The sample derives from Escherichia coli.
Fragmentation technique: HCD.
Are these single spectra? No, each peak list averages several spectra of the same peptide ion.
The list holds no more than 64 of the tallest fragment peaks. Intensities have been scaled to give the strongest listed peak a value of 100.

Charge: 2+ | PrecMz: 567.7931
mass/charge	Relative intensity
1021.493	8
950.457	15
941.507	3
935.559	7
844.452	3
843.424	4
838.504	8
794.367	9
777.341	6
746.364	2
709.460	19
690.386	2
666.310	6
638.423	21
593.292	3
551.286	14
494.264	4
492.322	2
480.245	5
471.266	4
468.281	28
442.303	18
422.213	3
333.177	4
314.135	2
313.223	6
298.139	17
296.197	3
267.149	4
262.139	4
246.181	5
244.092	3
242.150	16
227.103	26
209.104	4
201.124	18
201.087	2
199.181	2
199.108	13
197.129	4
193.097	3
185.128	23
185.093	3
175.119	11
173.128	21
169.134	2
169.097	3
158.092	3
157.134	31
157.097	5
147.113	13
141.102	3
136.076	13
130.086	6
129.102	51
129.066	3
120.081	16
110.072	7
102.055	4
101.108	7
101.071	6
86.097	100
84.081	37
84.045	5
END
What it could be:
* IAGVQDAFADK, 0.99
Theoretical neutral mass: 1133.5717 Da
Explained intensity: 54%
Bonds covered: 10 of 10
Protein match: FKBP-type peptidyl-prolyl cis-trans isomerase FkpA (fkpA, P45523)
Protein positions: 80-90
Assigned peaks:
147.113: y(1)+ +K
262.139: y(2)+ +D
333.177: y(3)+ +A
480.245: y(4)+ +F
551.286: y(5)+ +A
666.310: y(6)+ +D
794.367: y(7)+ +Q
950.457: y(9)+ +GV
1021.493: y(10)+ +A
185.128: b(2)+ +IA
242.150: b(3)+ +G
129.102: y(1)-H2O+
130.086: y(1)-NH3+
777.341: y(7)-NH3+
157.134: a(2)+
84.045: Imm-Q-NH3
84.081: Imm-K-NH3
86.097: Imm-L/I
101.071: Imm-Q
101.108: Imm-K
120.081: Imm-F